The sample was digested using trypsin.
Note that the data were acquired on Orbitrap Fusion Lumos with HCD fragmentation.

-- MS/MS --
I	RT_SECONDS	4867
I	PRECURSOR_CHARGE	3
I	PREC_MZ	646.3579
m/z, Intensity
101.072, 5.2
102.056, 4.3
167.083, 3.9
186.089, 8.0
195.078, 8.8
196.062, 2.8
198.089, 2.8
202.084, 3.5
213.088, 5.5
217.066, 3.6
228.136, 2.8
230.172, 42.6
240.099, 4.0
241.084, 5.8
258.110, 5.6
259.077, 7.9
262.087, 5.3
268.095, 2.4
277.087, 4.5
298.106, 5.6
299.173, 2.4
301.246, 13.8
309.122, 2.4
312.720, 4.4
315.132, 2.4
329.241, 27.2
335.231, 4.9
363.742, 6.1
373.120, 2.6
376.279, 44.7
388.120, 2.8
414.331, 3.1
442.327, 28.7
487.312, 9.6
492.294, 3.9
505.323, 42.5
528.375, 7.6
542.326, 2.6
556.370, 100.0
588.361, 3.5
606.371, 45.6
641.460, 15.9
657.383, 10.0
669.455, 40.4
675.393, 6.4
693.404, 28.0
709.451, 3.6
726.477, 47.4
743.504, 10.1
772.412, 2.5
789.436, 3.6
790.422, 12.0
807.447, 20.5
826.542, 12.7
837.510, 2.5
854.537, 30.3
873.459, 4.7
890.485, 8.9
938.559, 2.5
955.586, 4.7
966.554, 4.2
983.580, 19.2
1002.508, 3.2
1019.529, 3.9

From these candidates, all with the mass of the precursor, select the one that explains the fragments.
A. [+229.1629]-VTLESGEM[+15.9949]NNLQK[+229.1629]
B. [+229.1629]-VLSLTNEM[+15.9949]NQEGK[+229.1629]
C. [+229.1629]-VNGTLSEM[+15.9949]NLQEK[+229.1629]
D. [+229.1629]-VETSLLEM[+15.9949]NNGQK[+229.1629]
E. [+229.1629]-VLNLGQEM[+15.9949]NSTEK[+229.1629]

E
b and y ions matched to peaks: 2 for A, 3 for B, 3 for C, 4 for D and 12 for E.

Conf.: 0.99
Fragment ions: b(3) (556.37), b(5) (726.48), y(3) (606.37), y(1) (376.28), tag ion (230.17), y(2) (505.32), b(4) (669.46), b(6) (854.54), b(2) (442.33), y(4) (693.40), b(1) (329.24), y(5) (807.45), b(7) (983.58), a(4) (641.46), a(1) (301.25), a(6) (826.54), y(5)-NH3 (790.42), y(2)-H2O (487.31), y(6)-CH4SO (890.49), GQ internal (186.09), EM[+15.9949]-H2O internal (259.08), a(3) (528.38), y(4)-H2O (675.39), QE internal (258.11), M[+15.9949]N internal (262.09), Imm-Q (101.07), a(7) (955.59), EM[+15.9949] internal (277.09), Imm-E (102.06), b(7)-NH3 (966.55), QE-H2O internal (240.10), y(7)-CH4SO (1019.53), b(5)-NH3 (709.45), y(5)-H2O (789.44), NS internal (202.08), y(3)-H2O (588.36), a(2) (414.33), LN internal (228.14), b(6)-NH3 (837.51), LGQ internal (299.17), GQE internal (315.13)